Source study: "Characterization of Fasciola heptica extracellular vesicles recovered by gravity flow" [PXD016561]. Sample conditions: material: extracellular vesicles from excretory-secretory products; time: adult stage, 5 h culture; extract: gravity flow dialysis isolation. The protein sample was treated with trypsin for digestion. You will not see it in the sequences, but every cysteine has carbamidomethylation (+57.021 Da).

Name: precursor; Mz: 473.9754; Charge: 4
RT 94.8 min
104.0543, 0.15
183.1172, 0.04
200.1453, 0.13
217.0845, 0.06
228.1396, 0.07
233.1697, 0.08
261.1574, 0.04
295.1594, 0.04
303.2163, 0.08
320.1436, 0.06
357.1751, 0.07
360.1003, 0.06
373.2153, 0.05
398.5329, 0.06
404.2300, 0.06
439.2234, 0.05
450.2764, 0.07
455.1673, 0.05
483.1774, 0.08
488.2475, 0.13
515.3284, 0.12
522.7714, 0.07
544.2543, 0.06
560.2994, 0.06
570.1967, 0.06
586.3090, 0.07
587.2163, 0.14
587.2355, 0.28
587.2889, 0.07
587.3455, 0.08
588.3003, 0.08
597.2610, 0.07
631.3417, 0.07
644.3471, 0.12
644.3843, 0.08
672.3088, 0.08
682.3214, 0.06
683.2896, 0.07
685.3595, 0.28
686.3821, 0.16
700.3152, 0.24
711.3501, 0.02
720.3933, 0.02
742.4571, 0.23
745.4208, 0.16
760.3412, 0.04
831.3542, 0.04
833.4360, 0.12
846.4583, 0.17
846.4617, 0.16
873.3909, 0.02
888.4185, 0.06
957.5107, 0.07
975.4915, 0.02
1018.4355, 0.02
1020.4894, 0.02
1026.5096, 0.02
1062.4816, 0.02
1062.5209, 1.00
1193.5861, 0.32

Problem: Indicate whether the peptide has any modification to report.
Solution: No reportable modification.

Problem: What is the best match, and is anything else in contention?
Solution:
  NLEDDIMSETTGHFKR (confidence 0.99)

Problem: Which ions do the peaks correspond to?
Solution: 104.0543 is imm(M), 217.0845 is int(SE), 303.2163 is y2, 357.1751 is b3, 373.2153 is y6^2, 398.5329 is y10^3, 450.2764 is y3, 488.2475 is y8^2, 522.7714 is y9-18^2, 570.1967 is b5-17, 587.2355 is b5, 587.3455 is y4, 683.2896 is b6-17, 700.3152 is b6, 711.3501 is y12^2, 745.4208 is y6, 760.3412 is y13-17^2, 831.3542 is b7, 846.4583 is y7, 975.4915 is y8, 1062.5209 is y9, 1193.5861 is y10

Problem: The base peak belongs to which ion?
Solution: For m/z 1062.5209, the assignment is y9: the last 9 residues (SETTGHFKR), charge 1+.

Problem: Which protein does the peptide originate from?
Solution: Annexin (D915_003086, A0A4E0S0Z4), residues 264 to 279.

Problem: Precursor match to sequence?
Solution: theoretical_mz=473.9756; error=-0.5 ppm.

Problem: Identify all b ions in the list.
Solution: b3, b5, b6 and b7.